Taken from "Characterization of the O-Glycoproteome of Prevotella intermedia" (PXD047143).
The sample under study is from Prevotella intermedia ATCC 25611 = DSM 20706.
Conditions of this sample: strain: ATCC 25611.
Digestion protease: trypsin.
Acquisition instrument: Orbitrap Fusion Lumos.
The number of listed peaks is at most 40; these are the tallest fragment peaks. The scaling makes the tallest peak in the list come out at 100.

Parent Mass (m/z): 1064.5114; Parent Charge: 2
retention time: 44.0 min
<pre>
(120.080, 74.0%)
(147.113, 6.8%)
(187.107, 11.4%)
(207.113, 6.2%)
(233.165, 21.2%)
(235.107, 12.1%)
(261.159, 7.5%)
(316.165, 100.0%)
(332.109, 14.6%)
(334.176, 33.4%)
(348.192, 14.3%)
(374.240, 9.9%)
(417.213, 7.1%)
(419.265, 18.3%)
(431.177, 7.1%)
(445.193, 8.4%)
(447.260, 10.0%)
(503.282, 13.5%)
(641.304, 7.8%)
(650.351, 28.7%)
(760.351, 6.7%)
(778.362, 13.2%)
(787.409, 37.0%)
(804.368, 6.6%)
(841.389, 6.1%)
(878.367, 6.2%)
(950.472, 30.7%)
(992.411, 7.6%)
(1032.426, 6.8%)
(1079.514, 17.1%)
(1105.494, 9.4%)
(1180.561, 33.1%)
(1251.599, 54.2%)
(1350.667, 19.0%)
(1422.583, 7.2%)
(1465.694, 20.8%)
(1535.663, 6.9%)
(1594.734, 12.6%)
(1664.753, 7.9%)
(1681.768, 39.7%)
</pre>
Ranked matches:
- VSFISEDVATEYHFENIK | 99%
PTMs: none | Chemical formula: C97H142N22O32 | Share of listed intensity explained: 92% | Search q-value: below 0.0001 | Residues whose order the peaks leave open: V1-S2, N16-I17
Labelled peaks: 120.080 imm. F | 147.113 y1 | 187.107 b2 | 207.113 internal-SF-CO | 233.165 internal-FI-CO | 235.107 internal-SF | 261.159 internal-FI | 316.165 b3-H2O | 332.109 internal-SED | 334.176 b3 | 348.192 internal-SFI | 374.240 y3 | 419.265 a4 | 431.177 internal-SEDV | 445.193 internal-ISED | 447.260 b4 | 503.282 y4 | 650.351 y5 | 760.351 b7-H2O | 778.362 b7 | 787.409 y6 | 804.368 b14-H2O 2+ | 841.389 y14 2+ | 950.472 y7 | 1079.514 y8 | 1180.561 y9 | 1251.599 y10 | 1350.667 y11 | 1465.694 y12 | 1594.734 y13 | 1664.753 y14-NH3 | 1681.768 y14